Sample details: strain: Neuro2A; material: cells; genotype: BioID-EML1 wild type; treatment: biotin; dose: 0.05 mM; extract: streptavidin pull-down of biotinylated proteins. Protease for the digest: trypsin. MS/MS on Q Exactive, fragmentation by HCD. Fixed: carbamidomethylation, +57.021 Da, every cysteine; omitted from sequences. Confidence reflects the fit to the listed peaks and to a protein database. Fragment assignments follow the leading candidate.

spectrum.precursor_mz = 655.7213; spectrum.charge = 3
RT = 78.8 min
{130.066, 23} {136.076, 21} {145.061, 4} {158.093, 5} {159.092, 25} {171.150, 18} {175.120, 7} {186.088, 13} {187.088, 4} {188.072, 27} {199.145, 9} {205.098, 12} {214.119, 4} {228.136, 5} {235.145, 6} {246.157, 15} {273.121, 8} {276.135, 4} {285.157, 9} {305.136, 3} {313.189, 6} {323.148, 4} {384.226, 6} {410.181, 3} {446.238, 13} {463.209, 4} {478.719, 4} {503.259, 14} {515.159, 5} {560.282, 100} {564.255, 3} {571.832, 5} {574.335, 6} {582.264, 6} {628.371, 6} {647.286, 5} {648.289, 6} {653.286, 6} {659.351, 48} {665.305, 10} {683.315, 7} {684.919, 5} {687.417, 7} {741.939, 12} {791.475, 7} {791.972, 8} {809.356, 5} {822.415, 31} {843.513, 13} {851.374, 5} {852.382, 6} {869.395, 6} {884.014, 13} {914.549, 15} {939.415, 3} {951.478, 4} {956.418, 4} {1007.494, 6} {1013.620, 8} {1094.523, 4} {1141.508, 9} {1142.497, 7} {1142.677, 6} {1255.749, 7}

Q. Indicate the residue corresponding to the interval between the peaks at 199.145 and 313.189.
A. The distance between the peaks is 114.044, which fits the residue mass of asparagine (N), 114.043.

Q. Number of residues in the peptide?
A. Residues: 19.

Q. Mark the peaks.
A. [(175.120, "y1"), (446.238, "y4"), (574.335, "y5"), (687.417, "y6"), (843.513, "y8"), (914.549, "y9"), (1013.620, "y10"), (571.832, "y11 2+"), (1255.749, "y12"), (628.371, "y12 2+"), (684.919, "y13 2+"), (741.939, "y14 2+"), (791.475, "y15 2+"), (884.014, "y17 2+"), (199.145, "b2"), (313.189, "b3"), (384.226, "b4"), (158.093, "y1-NH3"), (171.150, "a2"), (228.136, "internal VAG"), (285.157, "internal VNA"), (791.972, "y15 2+ isotope")]

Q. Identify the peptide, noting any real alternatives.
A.
1. VVNAVNLLEVAGVIKPSSR, 99%

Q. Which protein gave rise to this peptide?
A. Putative gag-pol protein (gag-pol, A0A346I7J8), residues 688 to 706 (not unique: other genes encoding it, 8).

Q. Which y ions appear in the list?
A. y1, y4, y5, y6, y8, y9, y10, y11, y12, y13, y14, y15 and y17.

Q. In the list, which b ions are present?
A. b2, b3 and b4.